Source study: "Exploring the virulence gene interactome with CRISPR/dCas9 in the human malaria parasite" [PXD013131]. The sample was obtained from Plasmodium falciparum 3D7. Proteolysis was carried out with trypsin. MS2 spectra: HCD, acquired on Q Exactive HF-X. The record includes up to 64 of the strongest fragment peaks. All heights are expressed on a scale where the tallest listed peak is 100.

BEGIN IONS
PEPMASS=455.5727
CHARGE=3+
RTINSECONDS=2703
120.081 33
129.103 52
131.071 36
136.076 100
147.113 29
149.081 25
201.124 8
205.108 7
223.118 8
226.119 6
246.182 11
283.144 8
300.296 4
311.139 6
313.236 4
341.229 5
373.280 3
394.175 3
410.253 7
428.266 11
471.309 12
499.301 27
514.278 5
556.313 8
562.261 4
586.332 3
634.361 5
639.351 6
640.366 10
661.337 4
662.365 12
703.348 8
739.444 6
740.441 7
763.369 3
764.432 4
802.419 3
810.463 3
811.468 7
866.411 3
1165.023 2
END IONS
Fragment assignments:
  147.113 y1 +K
  246.182 y2 +V
  556.313 y4 +FY
  703.348 y5 +M(ox)
  866.411 y6 +Y
  341.229 b3 +RAL
  428.266 b4 +S
  499.301 b5 +A
  662.365 b6 +Y
  129.103 y1-H2O
  639.351 y5-CH4SO
  802.419 y6-CH4SO
  410.253 b4-H2O
  313.236 a3
  201.124 LS internal
  283.144 FY-CO internal
  311.139 FY internal
  120.081 immonium F
  136.076 immonium Y
Interpretation: RALSAYM(ox)FYVK (firm, 99%)
PTMs: oxidation on M7; Elemental formula: C64H97N15O16S; Monoisotopic mass: 1363.6958 Da; Precursor error: +0.3 ppm; Explained intensity: 67%; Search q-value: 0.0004; From protein: High mobility group protein B2 (PF3D7_0817900, Q8IB14); Protein positions: 26-36